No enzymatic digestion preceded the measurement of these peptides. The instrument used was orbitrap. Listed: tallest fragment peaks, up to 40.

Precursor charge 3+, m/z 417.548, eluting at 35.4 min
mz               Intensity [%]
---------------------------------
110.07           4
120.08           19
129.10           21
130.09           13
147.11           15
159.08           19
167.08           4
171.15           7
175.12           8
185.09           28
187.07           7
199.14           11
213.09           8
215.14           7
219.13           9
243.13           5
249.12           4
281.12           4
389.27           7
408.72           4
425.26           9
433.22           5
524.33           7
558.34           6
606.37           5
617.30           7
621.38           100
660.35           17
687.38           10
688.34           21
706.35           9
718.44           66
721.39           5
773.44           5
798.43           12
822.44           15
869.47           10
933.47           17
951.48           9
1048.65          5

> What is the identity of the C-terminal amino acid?
Lysine (K).

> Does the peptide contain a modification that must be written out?
Yes, it carries oxidation on M8.

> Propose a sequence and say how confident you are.
DAIETDAM[+15.9949]IKK
Certainty: very high, 99%

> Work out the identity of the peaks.
129.10 = y1-H2O; 130.09 = y1-NH3; 147.11 = y1; 159.08 = a2; 187.07 = b2; 606.37 = y5; 721.39 = y6; 822.44 = y7; 933.47 = y8-H2O; 951.48 = y8

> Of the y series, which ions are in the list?
y1, y5, y6, y7 and y8.

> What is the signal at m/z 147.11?
What appears at m/z 147.11 is y1, namely the last residue (K), charge 1+.